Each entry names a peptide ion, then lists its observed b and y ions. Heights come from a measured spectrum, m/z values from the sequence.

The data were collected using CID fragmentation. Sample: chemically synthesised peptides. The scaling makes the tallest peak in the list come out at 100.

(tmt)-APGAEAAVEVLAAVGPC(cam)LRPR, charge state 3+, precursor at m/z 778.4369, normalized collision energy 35
272.172 2 y2
301.207 8 b1
399.724 12 y6^2
428.273 3 y3
455.282 1 b3
477.769 1 y8^2
513.287 13 y9^2
526.319 2 b4
548.806 1 y10^2
605.348 1 y11^2
654.882 10 y12^2
655.361 11 b5
701.388 2 y5
719.403 2 y13^2
726.398 6 b6
768.938 4 y14^2
797.435 11 b7
798.440 5 y6
804.456 2 y15^2
839.975 9 y16^2
855.462 6 y7
896.504 4 b8
904.496 3 y17^2
940.015 4 y18^2
954.530 4 y8
968.525 5 y19^2
1017.052 100 y20^2
1025.567 9 y9
1031.569 10 b19^2
1080.096 7 b20^2
1096.604 3 y10
1124.615 3 b10
1308.757 2 y12
1379.773 1 b13

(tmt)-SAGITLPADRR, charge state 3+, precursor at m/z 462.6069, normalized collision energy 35
166.114 100 y2^2
175.119 18 y1
223.627 1 y3^2
259.146 1 y4^2
307.672 68 y5^2
317.202 2 b1
331.220 9 y2
364.214 11 y6^2
388.239 1 b2
414.738 7 y7^2
445.261 14 b3
446.247 6 y3
499.791 4 y9^2
517.284 4 y4
535.309 4 y10^2
558.345 22 b4
606.351 26 b10^2
614.337 52 y5
659.393 53 b5
727.421 3 y6
772.477 27 b6
828.469 2 y7
1055.593 49 b9

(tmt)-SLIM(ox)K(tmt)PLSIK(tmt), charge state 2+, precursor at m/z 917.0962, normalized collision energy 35
317.202 9 b1
376.276 36 y1
430.286 16 b2
489.360 11 y2
524.335 1 b5^2
543.370 27 b3
572.397 7 y6^2
576.392 20 y3
629.404 3 b7^2
645.915 11 y7^2
672.920 14 b8^2
689.476 5 y4
690.406 8 b4
702.457 18 y8^2
729.462 20 b9^2
758.999 9 y9^2
786.529 100 y5
1047.664 40 b5
1143.786 17 y6
1144.716 8 b6
1257.801 19 b7
1290.822 18 y7
1344.833 15 b8
1403.906 11 y8
1457.917 20 b9
1516.990 3 y9